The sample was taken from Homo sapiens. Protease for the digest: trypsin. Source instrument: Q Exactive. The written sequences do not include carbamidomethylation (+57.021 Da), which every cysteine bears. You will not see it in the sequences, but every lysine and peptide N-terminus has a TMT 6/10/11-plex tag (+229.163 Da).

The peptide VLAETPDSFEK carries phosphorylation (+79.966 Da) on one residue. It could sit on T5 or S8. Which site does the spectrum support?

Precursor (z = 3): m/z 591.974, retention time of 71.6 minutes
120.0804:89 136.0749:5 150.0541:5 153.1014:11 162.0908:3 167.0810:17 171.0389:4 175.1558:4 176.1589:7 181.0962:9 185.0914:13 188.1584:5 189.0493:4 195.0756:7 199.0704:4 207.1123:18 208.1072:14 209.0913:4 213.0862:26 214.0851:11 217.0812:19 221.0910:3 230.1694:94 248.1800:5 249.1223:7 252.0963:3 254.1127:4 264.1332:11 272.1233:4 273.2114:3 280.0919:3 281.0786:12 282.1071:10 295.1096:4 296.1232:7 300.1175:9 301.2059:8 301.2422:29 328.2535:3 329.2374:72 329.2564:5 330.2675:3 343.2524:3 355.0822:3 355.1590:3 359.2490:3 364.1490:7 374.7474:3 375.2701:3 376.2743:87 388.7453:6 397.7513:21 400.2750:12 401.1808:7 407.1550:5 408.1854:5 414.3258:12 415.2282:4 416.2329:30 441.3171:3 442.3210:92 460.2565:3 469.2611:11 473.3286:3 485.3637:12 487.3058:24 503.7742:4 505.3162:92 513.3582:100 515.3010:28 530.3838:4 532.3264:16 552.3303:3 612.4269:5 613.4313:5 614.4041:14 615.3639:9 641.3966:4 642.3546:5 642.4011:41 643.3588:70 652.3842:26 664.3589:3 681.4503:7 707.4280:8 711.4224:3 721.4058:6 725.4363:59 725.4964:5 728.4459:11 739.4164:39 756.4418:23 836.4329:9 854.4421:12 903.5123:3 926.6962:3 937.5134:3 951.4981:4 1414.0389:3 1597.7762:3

Take y4 at 739.4164, y5 at 854.4421 and y6 at 951.4981: this evidence fits T5 and not S8. The modification is assigned to T5: VLAET(ph)PDSFEK.

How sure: 0.99
Fragment annotation: y1 +K (376.27) | y2 +E (505.32) | y3 +F (652.38) | y4 +S (739.42) | y5 +D (854.44) | y6 +P (951.50) | b1 +V (329.24) | b2 +L (442.32) | b3 +A (513.36) | b4 +E (642.40) | y1-NH3 (359.25) | y2-H2O (487.31) | y4-H2O (721.41) | y5-H2O (836.43) | b5-H3PO4 (725.44) | b7-H3PO4 (937.51) | a1 (301.24) | a2 (414.33) | a3 (485.36) | a4 (614.40) | int(PD-CO) (185.09) | int(PD) (213.09) | int(PDS-H2O) (282.11) | int(PDS) (300.12) | int(SFE) (364.15) | Imm-F (120.08) | intact tag (230.17)